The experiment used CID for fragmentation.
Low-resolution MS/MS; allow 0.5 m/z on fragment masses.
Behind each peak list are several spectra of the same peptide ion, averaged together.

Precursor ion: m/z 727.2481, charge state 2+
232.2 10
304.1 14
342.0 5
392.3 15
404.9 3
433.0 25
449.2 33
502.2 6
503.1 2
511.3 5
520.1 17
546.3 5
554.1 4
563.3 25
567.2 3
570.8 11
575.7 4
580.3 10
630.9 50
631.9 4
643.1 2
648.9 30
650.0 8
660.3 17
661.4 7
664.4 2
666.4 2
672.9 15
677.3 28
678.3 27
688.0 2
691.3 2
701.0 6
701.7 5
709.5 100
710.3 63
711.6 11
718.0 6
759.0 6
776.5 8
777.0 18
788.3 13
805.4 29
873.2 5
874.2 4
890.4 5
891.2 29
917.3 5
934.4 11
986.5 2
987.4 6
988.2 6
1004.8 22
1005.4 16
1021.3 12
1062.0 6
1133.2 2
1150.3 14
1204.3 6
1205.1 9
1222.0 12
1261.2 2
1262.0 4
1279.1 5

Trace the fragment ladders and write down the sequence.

The neutral mass calculated from the precursor m/z 727.2481 and charge 2+ is 1452.482 Da.

y series, read from the C-terminus, starting from water plus a proton (19.018):
y2 232.2: +213.2 = a gap consistent with G + R, or N + V
y? 392.3: +160.1 = a gap consistent with C + G
y? 449.2: +56.9 = G
y? 563.3: +114.1 = N
y? 677.3: +114.0 = N
y? 805.4: +128.1 = K/Q
y? 934.4: +129.0 = E
y? 1021.3: +86.9 = S
y? 1150.3: +129.0 = E
From the last y ion to the whole peptide (MH+): 303.2 = a gap consistent with F + R, or M(+15.99) + R

b series from the N-terminal end, starting value H+ (1.007):
b2 304.1: +303.1 = a gap consistent with F + R, or M(+15.99) + R
b3 433.0: +128.9 = E
b4 520.1: +87.1 = S
b5 648.9: +128.8 = E
b6 777.0: +128.1 = K/Q
b7 891.2: +114.2 = N
b8 1005.4: +114.2 = N

So far the sequence reads {303.1}ESE(K/Q)NNG{160.1}{213.2}, with masses in place of the unread parts.

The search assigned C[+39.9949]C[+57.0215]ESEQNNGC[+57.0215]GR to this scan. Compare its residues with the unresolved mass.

C[+39.9949]C[+57.0215] accounts for the 303.1 gap (calc. 303.035).
C[+57.0215] accounts for the 160.1 gap (calc. 160.031).
GR accounts for the 213.2 gap (calc. 213.123).
The whole peptide comes to 1452.482 Da, against 1452.482 measured.

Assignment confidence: secure, 99%
Fragment matches: 232.2: y2, 304.1: b2, 392.3: y3, 433.0: b3, 449.2: y4, 511.3: y9^2+, 520.1: b4, 546.3: y5-17, 563.3: y5, 575.7: y10^2+, 630.9: b5-18, 631.9: b5-18 iso1, 648.9: b5, 650.0: b5 iso1, 660.3: y6-17, 661.4: y6-17 iso1, 677.3: y6, 777.0: b6, 788.3: y7-17, 805.4: y7, 873.2: b7-18, 891.2: b7, 917.3: y8-17, 934.4: y8, 987.4: b8-18, 1005.4: b8, 1021.3: y9, 1150.3: y10, 1204.3: b10-18, 1261.2: b11-18